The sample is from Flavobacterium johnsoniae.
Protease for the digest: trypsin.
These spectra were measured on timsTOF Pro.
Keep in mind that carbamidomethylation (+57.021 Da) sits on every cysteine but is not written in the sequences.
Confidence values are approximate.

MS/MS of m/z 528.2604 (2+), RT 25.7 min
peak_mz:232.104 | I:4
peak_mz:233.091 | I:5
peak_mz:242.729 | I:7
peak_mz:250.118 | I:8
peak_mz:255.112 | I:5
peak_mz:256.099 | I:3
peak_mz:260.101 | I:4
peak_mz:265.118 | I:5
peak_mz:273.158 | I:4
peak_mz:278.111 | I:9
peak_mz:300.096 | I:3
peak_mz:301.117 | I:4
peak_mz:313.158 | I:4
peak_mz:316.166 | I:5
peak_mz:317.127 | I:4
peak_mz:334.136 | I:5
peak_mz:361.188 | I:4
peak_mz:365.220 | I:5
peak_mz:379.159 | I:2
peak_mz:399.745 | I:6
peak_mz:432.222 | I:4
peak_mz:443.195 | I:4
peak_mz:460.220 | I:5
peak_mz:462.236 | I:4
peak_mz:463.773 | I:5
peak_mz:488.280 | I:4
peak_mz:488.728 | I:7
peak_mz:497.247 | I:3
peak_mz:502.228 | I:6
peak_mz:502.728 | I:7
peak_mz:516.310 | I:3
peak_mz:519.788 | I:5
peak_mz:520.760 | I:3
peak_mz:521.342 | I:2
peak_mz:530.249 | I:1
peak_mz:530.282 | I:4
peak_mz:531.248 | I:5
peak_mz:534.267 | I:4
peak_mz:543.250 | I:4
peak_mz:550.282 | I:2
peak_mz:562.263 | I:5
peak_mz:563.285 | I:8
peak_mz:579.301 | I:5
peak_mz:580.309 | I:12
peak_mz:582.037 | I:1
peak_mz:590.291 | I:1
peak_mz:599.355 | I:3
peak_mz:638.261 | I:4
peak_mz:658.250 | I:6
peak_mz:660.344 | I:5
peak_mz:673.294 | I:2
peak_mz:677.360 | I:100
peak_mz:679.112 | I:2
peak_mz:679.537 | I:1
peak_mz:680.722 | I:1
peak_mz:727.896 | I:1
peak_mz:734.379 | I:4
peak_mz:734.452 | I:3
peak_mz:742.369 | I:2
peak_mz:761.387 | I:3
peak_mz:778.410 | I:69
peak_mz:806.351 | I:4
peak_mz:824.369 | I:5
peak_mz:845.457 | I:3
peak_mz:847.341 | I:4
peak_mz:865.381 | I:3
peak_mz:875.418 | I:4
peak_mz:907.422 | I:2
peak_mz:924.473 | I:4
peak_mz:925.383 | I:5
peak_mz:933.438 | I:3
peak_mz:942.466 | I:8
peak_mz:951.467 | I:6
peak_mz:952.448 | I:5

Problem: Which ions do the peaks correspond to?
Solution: 677.360: y6, 778.410: y7, 580.309: y5, 278.111: b2, 563.285: y5-NH3, 250.118: a2, 265.118: internal-YT, 660.344: y6-NH3, 460.220: internal-PQSF, 365.220: y3, 260.101: b2-H2O, 462.236: y8-H2O^2, 761.387: y7-NH3, 379.159: b3, 673.294: b6-H2O

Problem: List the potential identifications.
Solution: NYTPQSFAK
Conf.: near certain